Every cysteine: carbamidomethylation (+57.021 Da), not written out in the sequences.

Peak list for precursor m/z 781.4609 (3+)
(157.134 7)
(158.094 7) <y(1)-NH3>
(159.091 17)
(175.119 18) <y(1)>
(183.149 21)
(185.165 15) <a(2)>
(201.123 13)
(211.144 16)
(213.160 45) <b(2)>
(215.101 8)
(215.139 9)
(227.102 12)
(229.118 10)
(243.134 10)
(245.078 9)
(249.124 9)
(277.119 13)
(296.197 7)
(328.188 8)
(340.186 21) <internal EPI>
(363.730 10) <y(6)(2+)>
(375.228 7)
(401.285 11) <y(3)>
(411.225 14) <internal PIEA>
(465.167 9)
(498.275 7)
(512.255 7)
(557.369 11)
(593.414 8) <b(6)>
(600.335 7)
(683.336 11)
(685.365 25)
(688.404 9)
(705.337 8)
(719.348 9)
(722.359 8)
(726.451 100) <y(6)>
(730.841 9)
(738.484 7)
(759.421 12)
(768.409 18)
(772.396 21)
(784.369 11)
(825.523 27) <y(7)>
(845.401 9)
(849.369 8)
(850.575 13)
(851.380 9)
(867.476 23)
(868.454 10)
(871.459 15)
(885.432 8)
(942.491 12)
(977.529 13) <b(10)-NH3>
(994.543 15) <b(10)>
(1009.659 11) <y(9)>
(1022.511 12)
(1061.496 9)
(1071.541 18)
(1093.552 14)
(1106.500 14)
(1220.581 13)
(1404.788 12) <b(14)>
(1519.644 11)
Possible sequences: {"VLVPIANGTEPIEAIVPIDILR": "good, 90%"}
Calculated mass: 2341.3621 Da
Observed mass: 2341.361 Da

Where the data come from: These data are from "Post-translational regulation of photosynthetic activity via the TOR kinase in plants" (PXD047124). The sample was taken from Nicotiana benthamiana. Sample conditions: material: leaf; treatment: biotin labelling; time: 2 h; extract: streptavidin enrichment of biotinylated proteins. Enzyme: trypsin. The peptide ions were fragmented by HCD; the mass spectrometer was Q Exactive.